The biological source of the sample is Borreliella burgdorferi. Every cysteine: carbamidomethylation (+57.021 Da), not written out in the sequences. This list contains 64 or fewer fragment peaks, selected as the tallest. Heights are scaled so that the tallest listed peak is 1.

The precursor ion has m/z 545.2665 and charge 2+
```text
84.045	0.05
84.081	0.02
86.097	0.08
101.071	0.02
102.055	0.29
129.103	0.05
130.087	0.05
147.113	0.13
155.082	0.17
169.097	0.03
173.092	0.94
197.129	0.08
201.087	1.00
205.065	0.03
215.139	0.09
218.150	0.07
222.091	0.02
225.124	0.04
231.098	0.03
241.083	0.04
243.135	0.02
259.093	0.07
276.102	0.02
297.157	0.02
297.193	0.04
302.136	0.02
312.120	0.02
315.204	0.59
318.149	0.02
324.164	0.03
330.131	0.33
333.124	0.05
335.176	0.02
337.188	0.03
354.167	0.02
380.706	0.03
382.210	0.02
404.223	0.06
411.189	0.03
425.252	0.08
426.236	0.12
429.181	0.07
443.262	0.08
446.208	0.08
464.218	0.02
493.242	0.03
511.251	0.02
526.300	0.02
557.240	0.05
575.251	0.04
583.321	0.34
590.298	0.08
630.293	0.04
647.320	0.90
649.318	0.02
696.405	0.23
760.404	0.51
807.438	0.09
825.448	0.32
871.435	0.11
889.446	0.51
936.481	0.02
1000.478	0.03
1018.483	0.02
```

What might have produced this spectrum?
* AEELGM[+15.9949]QPAK [0.99]

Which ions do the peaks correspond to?
84.045 [imm. E-H2O], 84.081 [imm. K-NH3], 86.097 [imm. L/I], 101.071 [imm. Q], 102.055 [imm. E], 129.103 [y(1)-H2O], 130.087 [y(1)-NH3], 147.113 [y(1)], 169.097 [int PA], 173.092 [a(2)], 201.087 [b(2)], 205.065 [int GM[+15.9949]], 215.139 [int EL-CO], 218.150 [y(2)], 225.124 [int EL-H2O], 231.098 [int EE-CO], 241.083 [int EE-H2O], 243.135 [int EL], 259.093 [int EE], 276.102 [int M[+15.9949]Q], 297.157 [int QPA], 297.193 [y(3)-H2O], 302.136 [a(3)], 312.120 [b(3)-H2O], 315.204 [y(3)], 318.149 [int LGM[+15.9949]], 324.164 [y(6)^2], 330.131 [b(3)], 333.124 [int GM[+15.9949]Q], 380.706 [y(7)^2], 425.252 [y(4)-H2O], 426.236 [y(4)-NH3], 443.262 [y(4)], 446.208 [int LGM[+15.9949]Q], 526.300 [y(5)-CH4SO], 583.321 [y(6)-CH4SO], 590.298 [y(5)], 630.293 [y(6)-NH3], 647.320 [y(6)], 696.405 [y(7)-CH4SO], 760.404 [y(7)], 825.448 [y(8)-CH4SO], 871.435 [y(8)-H2O], 889.446 [y(8)], 1000.478 [y(9)-H2O], 1018.483 [y(9)]

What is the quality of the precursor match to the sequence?
The mass error is +1.1 ppm, as the calculated m/z is 545.2659.